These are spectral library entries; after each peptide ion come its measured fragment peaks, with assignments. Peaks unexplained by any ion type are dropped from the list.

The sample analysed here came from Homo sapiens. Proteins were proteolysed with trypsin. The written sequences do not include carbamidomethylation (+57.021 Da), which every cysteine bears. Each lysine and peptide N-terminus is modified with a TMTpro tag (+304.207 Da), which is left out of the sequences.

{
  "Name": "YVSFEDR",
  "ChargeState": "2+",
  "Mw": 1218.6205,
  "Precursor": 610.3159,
  "peaks": {"102.055": [0.11, "imm E"], "112.087": [0.11, "imm R-NH3"], "120.081": [0.25, "imm F"], "136.076": [0.08, "imm Y"], "158.092": [0.14, "y(1)-NH3"], "175.119": [1.00, "y(1)"], "207.113": [0.06, "int(SF-CO)"], "235.108": [0.06, "int(SF)"], "273.119": [0.11, "y(2)-NH3"], "277.118": [0.04, "int(FE)"], "290.146": [0.44, "y(2)"], "305.215": [0.28, "whole tag"], "392.145": [0.04, "int(FED)"], "402.162": [0.04, "y(3)-NH3"], "419.189": [0.03, "y(3)"], "440.283": [0.08, "a(1)"], "468.278": [0.20, "b(1)"], "539.353": [0.05, "a(2)"], "566.256": [0.04, "y(4)"], "567.346": [0.11, "b(2)"], "636.368": [0.07, "b(3)-H2O"], "653.289": [0.05, "y(5)"], "654.378": [0.14, "b(3)"], "752.356": [0.06, "y(6)"], "773.451": [0.03, "a(4)"], "801.449": [0.05, "b(4)"]}
}
Assignment confidence: confident, 99%

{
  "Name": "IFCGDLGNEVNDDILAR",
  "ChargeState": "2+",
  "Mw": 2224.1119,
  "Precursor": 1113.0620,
  "peaks": {"112.087": [0.07, "imm R-NH3"], "120.081": [0.05, "imm F"], "158.092": [0.12, "y(1)-NH3"], "175.119": [0.66, "y(1)"], "185.129": [0.04, "int(LA)"], "201.124": [0.05, "int(DL-CO)"], "227.175": [0.04, "int(IL)"], "229.118": [0.06, "int(DL)"], "229.130": [0.15, "y(2)-NH3"], "230.077": [0.05, "int(ND)"], "246.156": [0.13, "y(2)"], "301.114": [0.04, "int(GNE)"], "305.214": [0.69, "whole tag"], "333.086": [0.07, "int(CGD)"], "342.216": [0.08, "y(3)-NH3"], "345.104": [0.08, "int(NDD)"], "359.240": [0.12, "y(3)"], "390.303": [0.75, "a(1)"], "418.299": [1.00, "b(1)"], "472.324": [0.98, "y(4)"], "480.154": [0.05, "int(FCGD)"], "537.372": [0.06, "a(2)"], "565.367": [0.21, "b(2)"], "570.323": [0.04, "y(5)-NH3"], "587.351": [0.69, "y(5)"], "697.402": [0.07, "a(3)"], "702.379": [0.06, "y(6)"], "725.396": [0.07, "b(3)"], "799.392": [0.04, "y(7)-NH3"], "816.421": [0.06, "y(7)"], "897.445": [0.29, "b(5)"], "915.489": [0.12, "y(8)"], "1010.532": [0.08, "b(6)"], "1044.532": [0.04, "y(9)"], "1067.552": [0.05, "b(7)"], "1215.597": [0.07, "y(11)"], "1310.639": [0.09, "b(9)"], "1328.680": [0.21, "y(12)"]}
}
Assignment confidence: confident, 99%